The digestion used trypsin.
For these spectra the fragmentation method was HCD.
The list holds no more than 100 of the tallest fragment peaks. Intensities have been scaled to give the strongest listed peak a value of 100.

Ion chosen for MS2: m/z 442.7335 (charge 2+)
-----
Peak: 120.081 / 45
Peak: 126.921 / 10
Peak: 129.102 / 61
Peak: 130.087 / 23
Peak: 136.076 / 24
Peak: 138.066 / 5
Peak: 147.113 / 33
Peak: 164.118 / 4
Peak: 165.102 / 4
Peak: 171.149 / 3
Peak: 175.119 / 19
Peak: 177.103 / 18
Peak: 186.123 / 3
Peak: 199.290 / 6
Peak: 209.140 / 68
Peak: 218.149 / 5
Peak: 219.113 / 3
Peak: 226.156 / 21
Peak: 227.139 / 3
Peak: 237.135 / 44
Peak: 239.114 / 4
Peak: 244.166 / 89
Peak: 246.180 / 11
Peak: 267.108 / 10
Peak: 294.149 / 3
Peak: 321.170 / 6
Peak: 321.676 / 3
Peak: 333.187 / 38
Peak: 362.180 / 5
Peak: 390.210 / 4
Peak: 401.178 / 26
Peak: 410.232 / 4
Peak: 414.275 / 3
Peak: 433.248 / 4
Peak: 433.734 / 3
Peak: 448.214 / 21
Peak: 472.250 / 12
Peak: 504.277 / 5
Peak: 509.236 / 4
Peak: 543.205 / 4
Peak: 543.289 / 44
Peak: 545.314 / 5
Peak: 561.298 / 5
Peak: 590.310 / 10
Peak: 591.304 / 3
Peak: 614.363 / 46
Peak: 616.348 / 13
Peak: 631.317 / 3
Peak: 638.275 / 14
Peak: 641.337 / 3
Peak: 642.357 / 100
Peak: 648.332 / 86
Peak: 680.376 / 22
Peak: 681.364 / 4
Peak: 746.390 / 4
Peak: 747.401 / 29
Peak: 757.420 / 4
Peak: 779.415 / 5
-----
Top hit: HVSIN(deam)GTR
ID confidence: 99%
Other candidates: n/a
Molecular formula: C36H61N13O13
Calculated monoisotopic mass: 883.4512 Da
Error: +1.4 ppm
Share of listed intensity explained: 34%
Bonds covered: 6 of 7
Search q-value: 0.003
Labelled peaks:
y1 175.119
a2 209.140
b2 237.135
y3 333.187
precursor-18^2 433.734
y4 448.214
y5-18 543.289
y5 561.298
y6 648.332
y7 747.401